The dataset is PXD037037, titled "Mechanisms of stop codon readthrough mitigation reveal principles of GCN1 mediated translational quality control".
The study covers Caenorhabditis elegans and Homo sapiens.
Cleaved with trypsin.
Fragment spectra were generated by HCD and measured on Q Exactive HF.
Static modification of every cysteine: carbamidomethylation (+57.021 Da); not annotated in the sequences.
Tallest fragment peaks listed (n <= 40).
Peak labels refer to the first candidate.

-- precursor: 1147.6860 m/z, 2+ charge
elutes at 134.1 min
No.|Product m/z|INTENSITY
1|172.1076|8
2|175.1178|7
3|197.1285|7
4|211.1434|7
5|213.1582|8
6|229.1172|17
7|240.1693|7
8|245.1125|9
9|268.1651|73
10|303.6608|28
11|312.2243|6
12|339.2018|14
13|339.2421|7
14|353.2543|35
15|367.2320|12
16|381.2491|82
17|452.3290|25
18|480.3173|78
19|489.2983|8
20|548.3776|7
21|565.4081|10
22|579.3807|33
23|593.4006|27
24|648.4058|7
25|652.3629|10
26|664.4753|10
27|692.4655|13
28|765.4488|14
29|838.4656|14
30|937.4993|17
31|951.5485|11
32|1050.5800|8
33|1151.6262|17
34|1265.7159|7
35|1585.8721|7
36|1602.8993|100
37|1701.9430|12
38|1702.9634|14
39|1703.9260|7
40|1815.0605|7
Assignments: 489.2983 y4, 652.3629 y5 +Y, 765.4488 y6 +I, 937.4993 y8 +GD, 1050.5800 y9 +L, 1151.6262 y10 +T, 1602.8993 y14, 1815.0605 y16 +LV, 213.1582 b2 +VL, 367.2320 b4 +PG, 480.3173 b5 +L, 593.4006 b6 +L, 692.4655 b7 +V, 1585.8721 y14-NH3, 565.4081 a6, 664.4753 a7, 197.1285 int. VP, 211.1434 int. LP, 229.1172 int. DI, 268.1651 int. LPG, 339.2018 int. PLQ, 381.2491 int. LPGL
Assignment: VLPGLLVPLQITLGDIYTQLK
Probability: 99%
Lower-ranked matches: none
PTMs: none
Chemical formula: C109H184N24O29
Calculated mass: 2293.3661 Da
Precursor mass error: -3.8 ppm
Intensity explained: 69%
Species: Homo sapiens
Order not fixed by the main ion series: V1-L2, P3-G4, P8-I11, G14-D15, T18-K21